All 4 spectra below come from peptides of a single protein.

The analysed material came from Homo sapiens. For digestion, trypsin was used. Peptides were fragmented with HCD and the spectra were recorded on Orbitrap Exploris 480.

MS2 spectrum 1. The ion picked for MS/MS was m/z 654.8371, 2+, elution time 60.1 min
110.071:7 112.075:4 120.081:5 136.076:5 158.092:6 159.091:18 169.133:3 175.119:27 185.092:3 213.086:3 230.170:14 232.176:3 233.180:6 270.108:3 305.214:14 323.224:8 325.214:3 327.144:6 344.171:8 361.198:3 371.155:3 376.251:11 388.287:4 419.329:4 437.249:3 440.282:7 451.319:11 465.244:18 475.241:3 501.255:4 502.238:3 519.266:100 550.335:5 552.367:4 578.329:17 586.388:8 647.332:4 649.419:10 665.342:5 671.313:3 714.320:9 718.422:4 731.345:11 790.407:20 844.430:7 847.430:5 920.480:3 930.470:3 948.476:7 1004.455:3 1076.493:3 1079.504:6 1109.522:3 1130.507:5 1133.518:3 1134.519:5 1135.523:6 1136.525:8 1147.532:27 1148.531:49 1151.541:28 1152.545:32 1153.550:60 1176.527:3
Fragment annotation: 175.119 is y1 +R, 361.198 is y2 +W, 519.266 is y4 +GT, 731.345 is y6 +PD, 844.430 is y7 +L, 465.244 is b1 +[TMTpro]-C[Carbamidomethyl], 578.329 is b2 +L, 790.407 is b4 +PD, 847.430 is b5 +G, 948.476 is b6 +T, 158.092 is y1-NH3, 344.171 is y2-NH3, 501.255 is y4-H2O, 502.238 is y4-NH3, 714.320 is y6-NH3, 930.470 is b6-H2O, 437.249 is a1, 550.335 is a2, 920.480 is a6, 185.092 is PD-CO internal, 213.086 is PD internal, 270.108 is PDG internal, 371.155 is PDGT internal, 159.091 is Imm-W, 305.214 is cleaved tag
Proposed sequence: [TMTpro]-C[Carbamidomethyl]LPDGTWR
P(correct): 99%

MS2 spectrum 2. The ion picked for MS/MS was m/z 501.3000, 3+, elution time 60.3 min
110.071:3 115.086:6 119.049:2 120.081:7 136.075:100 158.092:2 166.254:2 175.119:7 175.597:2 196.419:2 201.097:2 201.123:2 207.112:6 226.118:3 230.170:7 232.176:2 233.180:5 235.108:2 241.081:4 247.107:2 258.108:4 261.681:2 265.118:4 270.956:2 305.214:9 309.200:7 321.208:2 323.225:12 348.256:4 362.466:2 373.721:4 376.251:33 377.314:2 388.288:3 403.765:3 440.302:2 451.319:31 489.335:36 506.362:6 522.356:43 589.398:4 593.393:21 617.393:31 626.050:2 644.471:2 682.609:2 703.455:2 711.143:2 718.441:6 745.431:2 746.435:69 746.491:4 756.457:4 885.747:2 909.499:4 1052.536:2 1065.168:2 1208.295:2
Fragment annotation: 451.319 is y1 +K[TMTpro], 522.356 is y2 +A, 261.681 is y2++, 593.393 is y3 +A, 756.457 is y4 +Y, 376.251 is b1 +[TMTpro]-A, 489.335 is b2 +L, 617.393 is b3 +Q, 746.435 is b4 +E, 909.499 is b5 +Y, 348.256 is a1, 589.398 is a3, 718.441 is a4, 207.112 is YA-CO internal, 235.108 is YA internal, 258.108 is QE internal, 136.075 is Imm-Y, 305.214 is cleaved tag
Proposed sequence: [TMTpro]-ALQEYAAK[TMTpro]
P(correct): 99%

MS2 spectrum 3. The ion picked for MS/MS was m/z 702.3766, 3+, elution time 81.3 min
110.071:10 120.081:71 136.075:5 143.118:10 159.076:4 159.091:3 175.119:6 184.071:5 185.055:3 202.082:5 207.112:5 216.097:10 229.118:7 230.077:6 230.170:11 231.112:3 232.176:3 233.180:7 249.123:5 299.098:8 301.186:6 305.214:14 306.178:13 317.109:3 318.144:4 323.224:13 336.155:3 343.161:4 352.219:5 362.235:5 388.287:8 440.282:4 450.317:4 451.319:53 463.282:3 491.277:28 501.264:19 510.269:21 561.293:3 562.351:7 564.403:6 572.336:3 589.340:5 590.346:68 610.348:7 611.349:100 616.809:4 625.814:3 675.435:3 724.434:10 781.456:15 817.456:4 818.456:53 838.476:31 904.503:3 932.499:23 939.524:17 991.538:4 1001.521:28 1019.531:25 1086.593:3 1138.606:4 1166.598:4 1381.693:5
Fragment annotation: 451.319 is y1 +K[TMTpro], 611.349 is y2 +C[Carbamidomethyl], 306.178 is y2++, 724.434 is y3 +I, 781.456 is y4 +G, 838.476 is y5 +G, 939.524 is y6 +T, 1086.593 is y7 +F, 362.235 is b1 +[TMTpro]-G, 491.277 is b2 +E, 590.346 is b3 +V, 818.456 is b5 +LD, 932.499 is b6 +N, 1019.531 is b7 +S, 1166.598 is b8 +F, 1381.693 is b11 +TGG, 572.336 is b3-H2O, 1001.521 is b7-H2O, 463.282 is a2, 562.351 is a3, 904.503 is a6, 991.538 is a7, 1138.606 is a8, 159.076 is TG internal, 184.071 is NS-H2O internal, 202.082 is NS internal, 216.097 is TGG internal, 229.118 is EV internal, 230.077 is DN internal, 231.112 is FT-H2O internal, 249.123 is FT internal, 299.098 is DNS-H2O internal, 317.109 is DNS internal, 318.144 is SFT-H2O internal, 336.155 is SFT internal, 343.161 is LDN internal, 120.081 is Imm-F, 305.214 is cleaved tag
Proposed sequence: [TMTpro]-GEVLDNSFTGGIC[Carbamidomethyl]K[TMTpro]
P(correct): 99%

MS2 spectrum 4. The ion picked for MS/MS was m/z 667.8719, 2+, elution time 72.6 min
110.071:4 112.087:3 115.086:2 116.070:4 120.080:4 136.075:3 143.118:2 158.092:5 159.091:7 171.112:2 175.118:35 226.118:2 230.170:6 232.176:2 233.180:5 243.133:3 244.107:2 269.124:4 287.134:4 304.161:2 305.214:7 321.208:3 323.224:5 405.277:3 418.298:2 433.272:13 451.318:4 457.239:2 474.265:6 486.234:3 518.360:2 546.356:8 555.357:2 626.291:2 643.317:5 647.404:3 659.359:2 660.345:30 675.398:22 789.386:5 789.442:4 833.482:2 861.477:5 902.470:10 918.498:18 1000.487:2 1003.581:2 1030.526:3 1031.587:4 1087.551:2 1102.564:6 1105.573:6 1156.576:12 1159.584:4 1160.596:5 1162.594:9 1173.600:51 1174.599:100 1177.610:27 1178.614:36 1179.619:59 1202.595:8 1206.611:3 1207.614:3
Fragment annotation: 175.118 is y1 +R, 304.161 is y2 +E, 474.265 is y4 +GL, 660.345 is y5 +W, 789.386 is y6 +E, 902.470 is y7 +L, 433.272 is b1 +[TMTpro]-Q, 546.356 is b2 +L, 675.398 is b3 +E, 861.477 is b4 +W, 918.498 is b5 +G, 1031.587 is b6 +L, 158.092 is y1-NH3, 287.134 is y2-NH3, 457.239 is y4-NH3, 643.317 is y5-NH3, 405.277 is a1, 518.360 is a2, 647.404 is a3, 833.482 is a4, 1003.581 is a6, 659.359 is p-NH3++, 486.234 is LEWG internal, 112.087 is Imm-R-NH3, 159.091 is Imm-W, 305.214 is cleaved tag
Proposed sequence: [TMTpro]-QLEWGLER
P(correct): 99%

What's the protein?
Complement component C6 (C6, P13671).

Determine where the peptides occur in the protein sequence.
GEVLDNSFTGGICK (206-219), ALQEYAAK (510-517), CLPDGTWR (686-693), QLEWGLER (842-849).

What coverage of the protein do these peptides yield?
Of 934 residues, they cover 38 (4%).